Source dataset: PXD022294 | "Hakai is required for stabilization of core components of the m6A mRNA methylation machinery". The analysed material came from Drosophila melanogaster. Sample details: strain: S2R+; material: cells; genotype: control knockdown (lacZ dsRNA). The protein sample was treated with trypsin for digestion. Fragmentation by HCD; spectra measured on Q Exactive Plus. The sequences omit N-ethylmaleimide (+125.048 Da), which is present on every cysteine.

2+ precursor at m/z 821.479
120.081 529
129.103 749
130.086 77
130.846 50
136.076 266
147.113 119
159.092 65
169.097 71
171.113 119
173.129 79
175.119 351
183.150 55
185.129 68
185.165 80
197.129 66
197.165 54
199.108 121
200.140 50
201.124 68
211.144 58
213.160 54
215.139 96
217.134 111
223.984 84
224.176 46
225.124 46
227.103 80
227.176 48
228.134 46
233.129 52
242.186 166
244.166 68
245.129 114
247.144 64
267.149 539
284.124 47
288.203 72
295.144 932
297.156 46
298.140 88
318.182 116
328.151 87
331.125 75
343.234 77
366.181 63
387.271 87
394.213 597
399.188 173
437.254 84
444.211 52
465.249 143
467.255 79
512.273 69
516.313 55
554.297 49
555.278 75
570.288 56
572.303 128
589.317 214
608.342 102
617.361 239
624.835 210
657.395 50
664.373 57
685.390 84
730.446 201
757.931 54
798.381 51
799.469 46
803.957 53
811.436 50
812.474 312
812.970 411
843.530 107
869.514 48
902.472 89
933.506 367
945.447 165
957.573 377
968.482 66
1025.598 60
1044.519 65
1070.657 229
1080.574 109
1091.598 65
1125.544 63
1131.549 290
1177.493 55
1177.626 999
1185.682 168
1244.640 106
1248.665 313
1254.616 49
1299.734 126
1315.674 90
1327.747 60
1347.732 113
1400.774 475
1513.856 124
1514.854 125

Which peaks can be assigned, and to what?
m/z 1400.774: y12
m/z 812.970: prec-NH3^2+
m/z 957.573: y8
m/z 175.119: y1
m/z 812.474: prec-H2O^2+
m/z 617.361: y5
m/z 1070.657: y9
m/z 730.446: y6
m/z 1185.682: y10
m/z 242.186: b2
m/z 572.303: b5
m/z 1299.734: y11
m/z 1514.854: y13 iso1
m/z 1513.856: y13
m/z 843.530: y7
m/z 387.271: y3
m/z 685.390: b6
m/z 343.234: b3
m/z 331.125: TND internal
m/z 555.278: b5-NH3
m/z 288.203: y2
m/z 1025.598: b9
m/z 516.313: y4
m/z 444.211: LTND internal
m/z 657.395: a6
m/z 554.297: b5-H2O
m/z 224.176: b2-H2O

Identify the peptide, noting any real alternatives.
KLTNDINLITEVLR (0.99)

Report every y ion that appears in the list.
y1, y2, y3, y4, y5, y6, y7, y8, y9, y10, y11, y12 and y13.